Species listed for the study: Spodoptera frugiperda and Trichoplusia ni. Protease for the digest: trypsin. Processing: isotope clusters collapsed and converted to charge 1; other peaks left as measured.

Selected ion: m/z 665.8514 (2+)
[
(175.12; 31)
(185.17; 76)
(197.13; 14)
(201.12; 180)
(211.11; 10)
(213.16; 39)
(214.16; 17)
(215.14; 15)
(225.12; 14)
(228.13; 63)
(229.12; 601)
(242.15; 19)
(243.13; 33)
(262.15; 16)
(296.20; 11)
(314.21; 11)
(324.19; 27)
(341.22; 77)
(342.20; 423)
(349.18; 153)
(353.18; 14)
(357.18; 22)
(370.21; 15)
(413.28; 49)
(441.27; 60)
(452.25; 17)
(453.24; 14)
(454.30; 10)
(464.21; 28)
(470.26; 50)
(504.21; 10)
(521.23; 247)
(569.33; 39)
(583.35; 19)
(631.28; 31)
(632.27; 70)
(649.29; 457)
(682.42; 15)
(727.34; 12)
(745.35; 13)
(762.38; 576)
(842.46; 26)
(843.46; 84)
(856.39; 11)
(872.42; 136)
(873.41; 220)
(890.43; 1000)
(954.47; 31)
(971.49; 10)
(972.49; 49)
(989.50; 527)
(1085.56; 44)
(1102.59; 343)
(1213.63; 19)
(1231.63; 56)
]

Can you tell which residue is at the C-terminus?
Arginine (R)

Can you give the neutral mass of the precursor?
By the relation M = (m/z − 1.00728) × 2, M is 1329.688 Da.

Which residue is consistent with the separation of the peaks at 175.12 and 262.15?
Peak-to-peak difference 87.03; matches serine (S), residue mass 87.03.

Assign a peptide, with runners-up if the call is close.
VELVQIQGDSSR (prob. 99%)

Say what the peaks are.
* 175.12 = y1
* 185.17 = internal LV-CO
* 201.12 = a2
* 211.11 = b2-H2O
* 213.16 = internal LV
* 214.16 = internal QI-CO
* 215.14 = internal EL-CO
* 225.12 = internal EL-H2O
* 228.13 = internal VQ
* 229.12 = b2
* 242.15 = internal QI
* 243.13 = internal EL
* 262.15 = y2
* 314.21 = a3
* 324.19 = b3-H2O
* 341.22 = internal LVQ
* 342.20 = b3
* 349.18 = y3
* 370.21 = internal QIQ
* 413.28 = a4
* 441.27 = b4
* 454.30 = internal LVQI
* 464.21 = y4
* 470.26 = internal ELVQ
* 504.21 = y5-NH3
* 521.23 = y5
* 569.33 = b5
* 631.28 = y6-H2O
* 632.27 = y6-NH3
* 649.29 = y6
* 682.42 = b6
* 745.35 = y7-NH3
* 762.38 = y7
* 872.42 = y8-H2O
* 873.41 = y8-NH3
* 890.43 = y8
* 971.49 = y9-H2O
* 989.50 = y9
* 1085.56 = y10-NH3
* 1102.59 = y10
* 1213.63 = y11-H2O
* 1231.63 = y11

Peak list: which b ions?
b2, b3, b4, b5 and b6.